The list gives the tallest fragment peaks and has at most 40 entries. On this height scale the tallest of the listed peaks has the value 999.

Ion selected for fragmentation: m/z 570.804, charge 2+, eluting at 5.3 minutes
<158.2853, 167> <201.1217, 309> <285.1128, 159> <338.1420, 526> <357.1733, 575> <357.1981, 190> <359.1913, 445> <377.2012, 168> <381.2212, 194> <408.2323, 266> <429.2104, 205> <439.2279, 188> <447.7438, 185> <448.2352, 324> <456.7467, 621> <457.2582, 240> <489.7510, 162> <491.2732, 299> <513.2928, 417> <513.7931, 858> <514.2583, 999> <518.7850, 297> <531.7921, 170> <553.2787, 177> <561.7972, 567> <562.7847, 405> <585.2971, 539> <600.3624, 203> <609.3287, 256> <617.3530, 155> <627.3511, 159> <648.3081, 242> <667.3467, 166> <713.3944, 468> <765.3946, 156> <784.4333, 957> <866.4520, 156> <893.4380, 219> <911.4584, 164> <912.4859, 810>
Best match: DIQAKAHETK, 0.99
Formula: C48H81N15O17
Calculated mass: 1139.5935 Da
Explained intensity: 65%
From protein: P24 oleosin (LOC101509783, A0A1S2XJM3)
Location: 181-190
Specificity: one end was not made by the enzyme
Stretches of unproven order: T9-K10
Assignments: 201.1217 is a2 | 338.1420 is AHE internal | 357.1733 is b3 | 357.1981 is y6++ | 359.1913 is y3-H2O | 377.2012 is y3 | 408.2323 is AKAH internal | 447.7438 is y8-H2O++ | 448.2352 is y8-NH3++ | 456.7467 is y8++ | 513.2928 is y9++ | 514.2583 is y4 | 561.7972 is parent-H2O++ | 585.2971 is y5 | 609.3287 is b6-H2O | 627.3511 is b6 | 713.3944 is y6 | 784.4333 is y7 | 893.4380 is b8 | 912.4859 is y8

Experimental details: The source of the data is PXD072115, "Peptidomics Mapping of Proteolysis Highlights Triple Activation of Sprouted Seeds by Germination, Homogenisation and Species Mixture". Instrument | timsTOF Pro.